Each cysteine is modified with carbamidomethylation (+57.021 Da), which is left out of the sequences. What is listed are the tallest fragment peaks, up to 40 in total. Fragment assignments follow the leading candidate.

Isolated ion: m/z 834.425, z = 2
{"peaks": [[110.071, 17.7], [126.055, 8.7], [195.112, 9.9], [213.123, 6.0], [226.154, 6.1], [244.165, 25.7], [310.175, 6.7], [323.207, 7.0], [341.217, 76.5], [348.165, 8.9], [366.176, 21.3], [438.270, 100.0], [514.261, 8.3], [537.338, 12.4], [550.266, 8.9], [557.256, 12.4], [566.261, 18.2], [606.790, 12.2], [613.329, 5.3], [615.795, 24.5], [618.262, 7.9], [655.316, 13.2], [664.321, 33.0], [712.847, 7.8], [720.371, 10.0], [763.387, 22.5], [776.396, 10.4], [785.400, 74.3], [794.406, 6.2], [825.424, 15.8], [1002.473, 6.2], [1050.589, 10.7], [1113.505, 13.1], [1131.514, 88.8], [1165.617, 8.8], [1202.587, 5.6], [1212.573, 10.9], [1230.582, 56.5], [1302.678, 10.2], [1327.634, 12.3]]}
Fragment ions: 244.165 is y2, 341.217 is y3, 438.270 is y4, 537.338 is y5, 1050.589 is y9, 1165.617 is y10, 1302.678 is y11, 720.371 is y12^2, 366.176 is b3, 618.262 is b5, 1131.514 is b9, 566.261 is b9^2, 1230.582 is b10, 615.795 is b10^2, 1327.634 is b11, 664.321 is b11^2, 712.847 is b12^2, 226.154 is y2-18, 323.207 is y3-18, 348.165 is b3-18, 1113.505 is b9-18, 557.256 is b9-18^2, 1212.573 is b10-18, 606.790 is b10-18^2, 655.316 is b11-18^2, 1202.587 is a10, 825.424 is p-18^2, 195.112 is int. PP, 514.261 is int. DIRE, 110.071 is imm(H)
Proposed peptide: EVHHDIREDVPPPK
Estimated probability: 99%
Other candidates: none found
Formula: C73H114N22O23 | Share of listed intensity explained: 81% | Bonds covered: 8 of 13 | Precursor neutral mass: 1666.835 Da | Residues whose order the peaks leave open: E1-V2, I6-D9, P13-K14

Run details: The sample is from Homo sapiens. Proteins were cut into peptides with trypsin. Fragmented by HCD.